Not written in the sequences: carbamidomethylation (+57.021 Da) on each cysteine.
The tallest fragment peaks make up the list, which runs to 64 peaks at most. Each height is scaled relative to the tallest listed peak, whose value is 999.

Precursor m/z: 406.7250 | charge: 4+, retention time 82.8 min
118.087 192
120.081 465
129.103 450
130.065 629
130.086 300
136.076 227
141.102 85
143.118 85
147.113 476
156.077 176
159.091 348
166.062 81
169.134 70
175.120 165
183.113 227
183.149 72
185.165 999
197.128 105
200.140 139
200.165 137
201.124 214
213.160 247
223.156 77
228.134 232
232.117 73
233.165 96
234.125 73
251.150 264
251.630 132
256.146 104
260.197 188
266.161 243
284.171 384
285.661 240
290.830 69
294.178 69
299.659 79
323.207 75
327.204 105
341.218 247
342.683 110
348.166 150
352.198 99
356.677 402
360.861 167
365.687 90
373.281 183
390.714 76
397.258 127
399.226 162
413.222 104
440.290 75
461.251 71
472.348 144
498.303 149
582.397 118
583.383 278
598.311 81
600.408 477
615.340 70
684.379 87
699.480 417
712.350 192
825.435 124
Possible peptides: {"EVHLHNLPWTIHK": "99%"}
Modifications: none; Formula: C76H114N22O18; Monoisotopic mass: 1622.8681 Da; Protein: Neuroligin-like protein glit-1 (glit-1, Q20826); Protein positions: 68-80
Matched peaks: 129.103 (y1-H2O) | 130.086 (y1-NH3) | 147.113 (y1) | 159.091 (imm W) | 201.124 (a2) | 266.161 (y2-H2O) | 284.171 (y2) | 299.659 (b5-H2O++) | 348.166 (b3-H2O) | 352.198 (int. TIH) | 356.677 (b6-H2O++) | 365.687 (b6++) | 397.258 (y3) | 413.222 (b7-H2O++) | 461.251 (b4-H2O) | 498.303 (y4) | 598.311 (b5-H2O) | 684.379 (y5) | 712.350 (b6-H2O) | 825.435 (b7-H2O)

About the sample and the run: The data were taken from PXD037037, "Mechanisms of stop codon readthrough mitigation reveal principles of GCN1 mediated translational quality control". The study's record names Caenorhabditis elegans and Homo sapiens. Proteins were proteolysed with trypsin. Fragmentation by HCD; spectra measured on Q Exactive HF.